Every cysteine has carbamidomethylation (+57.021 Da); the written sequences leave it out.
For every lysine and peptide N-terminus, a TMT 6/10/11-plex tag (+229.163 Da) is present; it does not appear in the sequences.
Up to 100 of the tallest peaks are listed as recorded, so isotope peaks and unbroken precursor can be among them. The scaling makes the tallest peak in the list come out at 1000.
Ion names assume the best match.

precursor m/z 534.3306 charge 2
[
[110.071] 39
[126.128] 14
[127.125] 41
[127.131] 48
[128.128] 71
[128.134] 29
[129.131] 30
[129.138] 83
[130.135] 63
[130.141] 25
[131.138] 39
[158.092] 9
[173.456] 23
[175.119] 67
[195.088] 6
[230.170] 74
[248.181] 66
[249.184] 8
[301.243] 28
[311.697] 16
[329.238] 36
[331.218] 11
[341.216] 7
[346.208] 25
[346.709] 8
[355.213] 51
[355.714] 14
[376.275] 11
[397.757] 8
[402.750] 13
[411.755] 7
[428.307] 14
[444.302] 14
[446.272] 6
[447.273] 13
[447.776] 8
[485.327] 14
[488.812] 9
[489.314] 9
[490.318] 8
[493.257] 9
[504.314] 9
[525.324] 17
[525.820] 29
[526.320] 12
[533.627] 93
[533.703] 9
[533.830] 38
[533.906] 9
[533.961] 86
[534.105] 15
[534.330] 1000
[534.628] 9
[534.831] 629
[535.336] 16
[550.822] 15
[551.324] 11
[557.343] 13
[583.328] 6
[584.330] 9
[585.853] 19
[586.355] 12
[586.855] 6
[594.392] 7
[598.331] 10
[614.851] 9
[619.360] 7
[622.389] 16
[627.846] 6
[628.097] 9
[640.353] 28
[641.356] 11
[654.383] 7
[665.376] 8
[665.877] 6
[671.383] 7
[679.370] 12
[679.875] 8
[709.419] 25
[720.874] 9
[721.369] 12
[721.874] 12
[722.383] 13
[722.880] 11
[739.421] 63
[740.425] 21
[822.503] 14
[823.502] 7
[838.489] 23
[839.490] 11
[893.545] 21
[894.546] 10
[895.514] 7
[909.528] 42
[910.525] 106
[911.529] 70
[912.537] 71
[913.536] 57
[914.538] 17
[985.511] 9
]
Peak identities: 110.07 -> immonium H; 126.13 -> reporter ion; 127.13 -> reporter ion; 127.13 -> reporter ion; 128.13 -> reporter ion; 128.13 -> reporter ion; 129.13 -> reporter ion; 129.14 -> reporter ion; 130.14 -> reporter ion; 130.14 -> reporter ion; 131.14 -> reporter ion; 158.09 -> y(1)-NH3; 175.12 -> y(1); 195.09 -> int(GH); 230.17 -> tag ion; 301.24 -> a(1); 311.70 -> b(4)^2; 329.24 -> b(1); 346.21 -> b(5)-H2O^2; 346.71 -> b(5)-H2O^2+i; 355.21 -> b(5)^2; 355.71 -> b(5)^2+i; 402.75 -> b(6)-H2O^2; 411.76 -> b(6)^2; 428.31 -> b(2); 446.27 -> y(4); 447.27 -> b(7)^2; 447.78 -> b(7)^2+i; 485.33 -> b(3); 525.32 -> parent-H2O^2; 525.82 -> parent-NH3^2; 526.32 -> parent-NH3^2+i; 534.33 -> parent^2; 534.83 -> parent^2+i; 535.34 -> parent^2+2i; 583.33 -> y(5); 594.39 -> a(4); 622.39 -> b(4); 640.35 -> y(6); 641.36 -> y(6)+i; 709.42 -> b(5); 739.42 -> y(7); 740.43 -> y(7)+i; 822.50 -> b(6); 823.50 -> b(6)+i; 893.55 -> b(7); 894.55 -> b(7)+i
Proposed peptide: VVGHSIAR
Estimated confidence: confident, 99%
Mods: only the fixed ones
Calculated monoisotopic mass: 1066.6450 Da
Precursor mass error: +1.5 ppm
Matched intensity: 72%
Bond coverage: 7 of 7
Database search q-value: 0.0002
Protein match: Endothelial lipase (LIPG, Q9Y5X9)
Order not fixed by the main ion series: none

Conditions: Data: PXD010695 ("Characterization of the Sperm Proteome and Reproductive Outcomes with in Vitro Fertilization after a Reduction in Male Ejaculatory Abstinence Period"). The biological material was derived from Homo sapiens. Experimental condition: material: sperm from semen; clinical group: normal. The protease here was trypsin. Tandem mass spectra were obtained on Orbitrap Fusion by means of HCD fragmentation.